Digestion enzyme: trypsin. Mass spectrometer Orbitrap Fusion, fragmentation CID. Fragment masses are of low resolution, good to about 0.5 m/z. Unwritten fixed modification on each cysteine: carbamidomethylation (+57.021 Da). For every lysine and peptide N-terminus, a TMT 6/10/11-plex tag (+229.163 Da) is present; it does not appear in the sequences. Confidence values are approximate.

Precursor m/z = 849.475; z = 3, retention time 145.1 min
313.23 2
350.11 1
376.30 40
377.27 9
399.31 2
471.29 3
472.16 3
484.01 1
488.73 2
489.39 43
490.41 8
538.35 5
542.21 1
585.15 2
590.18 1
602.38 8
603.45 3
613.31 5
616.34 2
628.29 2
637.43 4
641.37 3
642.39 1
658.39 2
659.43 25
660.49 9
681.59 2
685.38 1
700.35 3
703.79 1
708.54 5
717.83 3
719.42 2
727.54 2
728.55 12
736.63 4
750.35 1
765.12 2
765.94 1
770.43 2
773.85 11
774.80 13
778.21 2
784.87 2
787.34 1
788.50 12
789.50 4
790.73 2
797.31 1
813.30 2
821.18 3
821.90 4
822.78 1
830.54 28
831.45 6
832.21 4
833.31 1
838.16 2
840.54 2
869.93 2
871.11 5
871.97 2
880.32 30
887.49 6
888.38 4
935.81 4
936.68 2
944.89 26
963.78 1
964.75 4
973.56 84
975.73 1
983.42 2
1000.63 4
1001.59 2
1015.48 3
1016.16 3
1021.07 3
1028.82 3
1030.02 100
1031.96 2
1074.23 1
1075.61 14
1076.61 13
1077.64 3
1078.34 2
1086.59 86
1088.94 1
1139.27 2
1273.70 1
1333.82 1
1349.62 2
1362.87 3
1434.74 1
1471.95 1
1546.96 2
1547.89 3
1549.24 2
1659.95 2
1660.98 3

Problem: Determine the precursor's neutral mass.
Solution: From (m/z − 1.00728) × 3 we get 2545.403 Da.

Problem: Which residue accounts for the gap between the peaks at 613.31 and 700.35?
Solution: The distance between the peaks is 87.04, which fits the residue mass of serine (S), 87.03.

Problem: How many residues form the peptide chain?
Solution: The peptide is 19 residues long.

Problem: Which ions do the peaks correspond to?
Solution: y1 = 376.30 | y1 isotope = 377.27 | y2 = 489.39 | y2 isotope = 490.41 | y3 = 602.38 | y3 isotope = 603.45 | b4 = 613.31 | y4-H2O = 641.37 | y4-H2O isotope = 642.39 | y4 = 659.43 | y4 isotope = 660.49 | b5 = 700.35 | y11++ = 736.63 | b12++ = 773.85 | y5 = 788.50 | y5 isotope = 789.50 | b13++ = 830.54 | b14-H2O++ = 871.11 | b14++ = 880.32 | y6 = 887.49 | y6 isotope = 888.38 | b15++ = 944.89 | y7 = 1000.63 | y7 isotope = 1001.59 | b17++ = 1030.02 | b8 = 1075.61

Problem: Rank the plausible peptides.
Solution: LQAASCNTPTCIIVEGLLK - 0.99